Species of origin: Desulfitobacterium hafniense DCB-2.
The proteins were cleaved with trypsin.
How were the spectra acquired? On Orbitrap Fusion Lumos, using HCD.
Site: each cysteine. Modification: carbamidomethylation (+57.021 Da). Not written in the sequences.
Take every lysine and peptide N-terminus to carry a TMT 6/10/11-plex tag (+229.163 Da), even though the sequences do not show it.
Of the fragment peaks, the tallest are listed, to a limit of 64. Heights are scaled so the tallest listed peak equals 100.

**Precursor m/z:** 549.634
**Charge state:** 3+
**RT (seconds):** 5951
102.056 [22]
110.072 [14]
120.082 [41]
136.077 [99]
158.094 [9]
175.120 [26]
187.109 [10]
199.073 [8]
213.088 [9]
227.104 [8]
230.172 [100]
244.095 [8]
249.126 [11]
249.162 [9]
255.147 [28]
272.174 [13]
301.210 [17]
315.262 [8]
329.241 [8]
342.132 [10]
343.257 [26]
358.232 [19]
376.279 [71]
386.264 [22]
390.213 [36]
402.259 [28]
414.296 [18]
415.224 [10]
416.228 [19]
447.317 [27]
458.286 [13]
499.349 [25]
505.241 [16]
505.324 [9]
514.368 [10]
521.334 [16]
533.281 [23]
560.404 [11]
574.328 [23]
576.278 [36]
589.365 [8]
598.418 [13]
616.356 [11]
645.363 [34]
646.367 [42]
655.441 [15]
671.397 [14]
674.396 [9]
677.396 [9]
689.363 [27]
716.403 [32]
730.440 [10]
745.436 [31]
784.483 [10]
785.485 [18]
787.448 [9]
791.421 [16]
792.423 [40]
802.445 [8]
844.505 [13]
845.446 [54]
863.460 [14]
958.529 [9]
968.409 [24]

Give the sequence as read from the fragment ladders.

The precursor ion at m/z 549.634 carries charge 3+, so its neutral mass is 1645.880 Da.

y ions read from the C-terminal end; the starting point is water plus a proton (19.018):
y1 175.120: +156.102 = R
y? 390.213: +215.093 = a gap, perhaps N + T, or Q + S
y? 505.241: +115.028 = D
y? 576.278: +71.037 = A
y? 689.363: +113.085 = L/I
y? 802.445: +113.082 = L/I
Remaining mass between the last y ion and MH+: 844.44 = an unassigned stretch

b ions read from the N-terminal end; the starting point is a proton (1.007):
b1 343.257: +342.250 = L/I with the terminal +229.16
b3 574.328: +231.071 = a gap, perhaps A + C(+57.02)
b4 645.363: +71.035 = A
b5 716.403: +71.040 = A
b6 845.446: +129.043 = E
b7 958.529: +113.083 = L/I

Together the steps give L(231.071 Da)AAELLAD(215.093 Da)R, with each open stretch written as its mass. Each L may be isoleucine.

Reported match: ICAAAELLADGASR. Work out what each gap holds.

- C(cam)A: calculated 231.068, observed 231.071
- GAS: calculated 215.091, observed 215.093
Its calculated mass is 1645.866 Da, and the precursor gives 1645.880.

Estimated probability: 0.98
Matched peaks:
  175.120 y1
  390.213 y4
  505.241 y5
  576.278 y6
  689.363 y7
  802.445 y8
  343.257 b1
  574.328 b3
  645.363 b4
  716.403 b5
  845.446 b6
  958.529 b7
  158.094 y1-17
  315.262 a1
  244.095 ADG internal
  102.056 Imm-E
  230.172 cleaved tag